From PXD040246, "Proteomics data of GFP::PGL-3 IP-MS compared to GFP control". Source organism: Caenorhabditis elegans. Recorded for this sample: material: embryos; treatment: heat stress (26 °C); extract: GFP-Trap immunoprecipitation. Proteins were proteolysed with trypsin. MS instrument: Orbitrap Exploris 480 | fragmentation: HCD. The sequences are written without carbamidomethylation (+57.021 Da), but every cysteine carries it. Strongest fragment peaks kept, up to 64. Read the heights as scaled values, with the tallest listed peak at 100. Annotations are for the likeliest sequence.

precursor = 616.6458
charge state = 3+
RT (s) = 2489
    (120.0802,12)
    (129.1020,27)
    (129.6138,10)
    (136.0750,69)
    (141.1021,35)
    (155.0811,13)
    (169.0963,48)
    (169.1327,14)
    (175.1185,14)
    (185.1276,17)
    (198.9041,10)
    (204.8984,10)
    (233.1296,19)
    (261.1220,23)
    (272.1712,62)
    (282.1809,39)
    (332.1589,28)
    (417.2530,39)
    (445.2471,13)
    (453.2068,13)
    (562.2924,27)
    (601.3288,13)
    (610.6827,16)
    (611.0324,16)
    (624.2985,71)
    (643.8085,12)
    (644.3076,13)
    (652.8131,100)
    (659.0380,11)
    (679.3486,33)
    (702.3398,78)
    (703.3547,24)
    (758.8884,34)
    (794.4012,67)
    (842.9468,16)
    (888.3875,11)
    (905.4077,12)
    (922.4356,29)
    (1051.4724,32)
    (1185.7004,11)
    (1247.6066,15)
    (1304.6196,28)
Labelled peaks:
ion	m/z
y1 +R	175.1185
y3 +KN	417.2530
y5 +FD	679.3486
y7 +QD	922.4356
y8 +E	1051.4724
y10 +PV	1247.6066
y10++	624.2985
y11 +G	1304.6196
y11++	652.8131
y12++ +V	702.3398
y13++ +L	758.8884
y14++ +A	794.4012
y15++ +P	842.9468
y15+++	562.2924
b2 +YP	261.1220
b3 +A	332.1589
b4 +L	445.2471
b6 +VG	601.3288
y7-NH3	905.4077
y7-NH3++	453.2068
y11-H2O++	643.8085
y11-NH3++	644.3076
a2	233.1296
int PA-CO	141.1021
int GP	155.0811
int PA	169.0963
int AL	185.1276
int PAL	282.1809
imm F	120.0802
imm Y	136.0750
Candidates:
#1 YPALVGPVEQDFDKNR | very high, 99%
PTMs: none
Elemental formula: C83H126N22O26
Calculated mass: 1846.9214 Da
Precursor mass error: -3.1 ppm
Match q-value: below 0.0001
Order taken from the database: P7-V8, Q10-D11, F12-D13, K14-N15